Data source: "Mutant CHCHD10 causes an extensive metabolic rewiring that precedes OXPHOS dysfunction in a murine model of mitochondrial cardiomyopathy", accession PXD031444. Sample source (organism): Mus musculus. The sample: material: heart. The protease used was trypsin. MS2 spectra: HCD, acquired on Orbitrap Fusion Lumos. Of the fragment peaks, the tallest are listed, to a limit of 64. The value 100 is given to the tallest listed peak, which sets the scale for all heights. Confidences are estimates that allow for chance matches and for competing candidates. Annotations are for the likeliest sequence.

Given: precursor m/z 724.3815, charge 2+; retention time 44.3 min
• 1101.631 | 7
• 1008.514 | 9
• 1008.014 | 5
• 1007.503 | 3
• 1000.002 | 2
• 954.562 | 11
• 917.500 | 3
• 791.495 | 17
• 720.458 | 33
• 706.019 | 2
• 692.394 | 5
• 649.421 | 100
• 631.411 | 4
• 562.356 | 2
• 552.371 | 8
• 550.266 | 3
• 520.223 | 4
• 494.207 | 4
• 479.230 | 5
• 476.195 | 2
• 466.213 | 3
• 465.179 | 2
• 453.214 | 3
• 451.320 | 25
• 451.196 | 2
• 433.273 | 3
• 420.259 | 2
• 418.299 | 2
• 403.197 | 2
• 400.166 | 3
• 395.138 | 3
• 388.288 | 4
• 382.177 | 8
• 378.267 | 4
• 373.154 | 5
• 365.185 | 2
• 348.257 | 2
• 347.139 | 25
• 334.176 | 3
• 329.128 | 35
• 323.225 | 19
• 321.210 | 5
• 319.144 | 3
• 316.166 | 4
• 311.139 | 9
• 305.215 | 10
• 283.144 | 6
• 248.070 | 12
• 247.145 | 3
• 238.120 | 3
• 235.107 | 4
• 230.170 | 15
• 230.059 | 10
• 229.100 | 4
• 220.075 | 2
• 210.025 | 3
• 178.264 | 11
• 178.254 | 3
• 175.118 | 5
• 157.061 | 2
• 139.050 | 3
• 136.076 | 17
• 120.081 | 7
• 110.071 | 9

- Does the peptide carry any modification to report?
  Yes. Modification entry: carbamidomethylation on C1 and a TMTpro tag on K10.

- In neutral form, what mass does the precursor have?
  The m/z less the proton mass (1.00728), all multiplied by 2, is 1446.748 Da.

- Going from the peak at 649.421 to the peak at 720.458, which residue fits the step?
  The residue matching the gap of 71.037 is alanine (A), residue mass 71.037.

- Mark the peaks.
  m/z 451.32: y1 +K(tmtpro)
m/z 552.37: y2 +T
m/z 649.42: y3 +P
m/z 720.46: y4 +A
m/z 791.50: y5 +A
m/z 954.56: y6 +Y
m/z 1101.63: y7 +F
m/z 248.07: b2 +C(cam)S
m/z 347.14: b3 +V
m/z 494.21: b4 +F
m/z 631.41: y3-H2O
m/z 230.06: b2-H2O
m/z 329.13: b3-H2O
m/z 476.20: b4-H2O
m/z 220.08: a2
m/z 319.14: a3
m/z 466.21: a4
m/z 235.11: YA internal
m/z 247.15: VF internal
m/z 283.14: FY-CO internal
m/z 311.14: FY internal
m/z 316.17: SVF-H2O internal
m/z 334.18: SVF internal
m/z 382.18: FYA internal
m/z 403.20: YAAP internal
m/z 453.21: FYAA internal
m/z 120.08: F immonium
m/z 136.08: Y immonium
m/z 305.22: tag ion

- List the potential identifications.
  C(cam)SVFYAAPTK(tmtpro) - 99%

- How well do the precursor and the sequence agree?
  Error -1.2 ppm vs. calculated m/z 724.3824.

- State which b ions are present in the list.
  b2, b3 and b4.

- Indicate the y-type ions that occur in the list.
  y1, y2, y3, y4, y5, y6 and y7.

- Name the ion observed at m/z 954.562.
  Ion: y6. m/z: 954.562. Corresponds to the last 6 residues (YAAPTK), charge 1+.